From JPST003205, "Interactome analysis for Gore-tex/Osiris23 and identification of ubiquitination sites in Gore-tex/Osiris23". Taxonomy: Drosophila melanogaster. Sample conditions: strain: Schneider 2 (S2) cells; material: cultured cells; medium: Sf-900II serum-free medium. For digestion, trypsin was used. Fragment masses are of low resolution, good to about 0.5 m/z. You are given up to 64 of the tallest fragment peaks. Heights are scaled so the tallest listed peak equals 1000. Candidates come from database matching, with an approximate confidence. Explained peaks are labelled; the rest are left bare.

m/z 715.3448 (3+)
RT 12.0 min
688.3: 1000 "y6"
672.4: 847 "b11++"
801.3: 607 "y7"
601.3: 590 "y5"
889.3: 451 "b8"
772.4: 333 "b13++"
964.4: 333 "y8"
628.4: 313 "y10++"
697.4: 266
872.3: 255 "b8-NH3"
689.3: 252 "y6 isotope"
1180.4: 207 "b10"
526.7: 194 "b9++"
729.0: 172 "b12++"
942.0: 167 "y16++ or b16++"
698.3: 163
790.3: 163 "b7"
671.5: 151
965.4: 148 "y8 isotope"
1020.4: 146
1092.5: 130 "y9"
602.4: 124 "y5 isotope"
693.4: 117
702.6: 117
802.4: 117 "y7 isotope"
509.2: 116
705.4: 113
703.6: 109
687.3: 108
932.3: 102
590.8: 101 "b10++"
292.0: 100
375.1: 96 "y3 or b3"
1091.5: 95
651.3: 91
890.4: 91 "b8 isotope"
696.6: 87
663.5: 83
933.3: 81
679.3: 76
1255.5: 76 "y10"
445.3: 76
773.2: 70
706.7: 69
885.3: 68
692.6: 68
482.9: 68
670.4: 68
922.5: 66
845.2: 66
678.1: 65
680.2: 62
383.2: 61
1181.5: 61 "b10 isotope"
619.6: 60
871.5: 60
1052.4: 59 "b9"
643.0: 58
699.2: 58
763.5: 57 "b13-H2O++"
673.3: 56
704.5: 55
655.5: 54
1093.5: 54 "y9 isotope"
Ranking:
- TC[+57.0215]ITENAVYQYLSPELDK (almost certain)
Chemical formula: C94H146N22O33S
Calculated mass: 2143.0143 Da
Precursor mass error: -0.8 ppm
Share of listed intensity explained: 68%
Observed mass: 2143.013 Da